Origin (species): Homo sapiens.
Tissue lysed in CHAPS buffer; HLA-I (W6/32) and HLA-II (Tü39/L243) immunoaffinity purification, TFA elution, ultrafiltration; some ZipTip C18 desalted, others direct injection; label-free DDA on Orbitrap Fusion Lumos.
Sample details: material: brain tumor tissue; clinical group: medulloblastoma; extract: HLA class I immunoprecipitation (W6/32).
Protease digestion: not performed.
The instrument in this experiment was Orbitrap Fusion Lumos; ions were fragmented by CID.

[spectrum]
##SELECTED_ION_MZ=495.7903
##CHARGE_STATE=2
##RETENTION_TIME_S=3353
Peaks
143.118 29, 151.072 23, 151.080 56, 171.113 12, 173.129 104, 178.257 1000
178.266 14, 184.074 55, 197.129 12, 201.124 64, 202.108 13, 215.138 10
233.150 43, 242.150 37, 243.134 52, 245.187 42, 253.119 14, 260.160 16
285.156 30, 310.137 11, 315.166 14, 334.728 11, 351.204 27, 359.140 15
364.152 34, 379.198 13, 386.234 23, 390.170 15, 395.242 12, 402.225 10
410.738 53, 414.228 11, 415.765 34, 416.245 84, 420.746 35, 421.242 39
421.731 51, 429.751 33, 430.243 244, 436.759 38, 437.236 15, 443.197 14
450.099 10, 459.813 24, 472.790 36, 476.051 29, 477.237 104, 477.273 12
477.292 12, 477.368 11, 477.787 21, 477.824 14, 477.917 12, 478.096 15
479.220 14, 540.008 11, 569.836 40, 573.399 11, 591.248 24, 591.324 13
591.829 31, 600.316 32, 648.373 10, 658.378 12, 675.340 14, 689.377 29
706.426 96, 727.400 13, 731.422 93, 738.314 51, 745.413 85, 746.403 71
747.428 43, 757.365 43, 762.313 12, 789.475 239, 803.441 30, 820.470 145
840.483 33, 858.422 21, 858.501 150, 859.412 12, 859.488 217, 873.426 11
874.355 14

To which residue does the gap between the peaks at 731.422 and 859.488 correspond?
The two peaks differ by 128.066; this matches glutamine (Q), residue mass 128.059.

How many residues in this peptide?
It has 9 residues.

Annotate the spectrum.
| m/z | ion |
|---|---|
| 260.160 | y(2) |
| 706.426 | y(6) |
| 820.470 | y(7) |
| 410.738 | y(7)++ |
| 171.113 | b(2) |
| 285.156 | b(3) |
| 731.422 | b(7) |
| 859.488 | b(8) |
| 430.243 | b(8)++ |
| 242.150 | y(2)-H2O |
| 243.134 | y(2)-NH3 |
| 803.441 | y(7)-NH3 |
| 402.225 | y(7)-NH3++ |
| 421.242 | b(8)-H2O++ |
| 421.731 | b(8)-NH3++ |
| 143.118 | a(2) |

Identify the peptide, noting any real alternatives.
{"GINPHVLQI": 0.95}

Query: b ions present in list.
b2, b3, b7 and b8.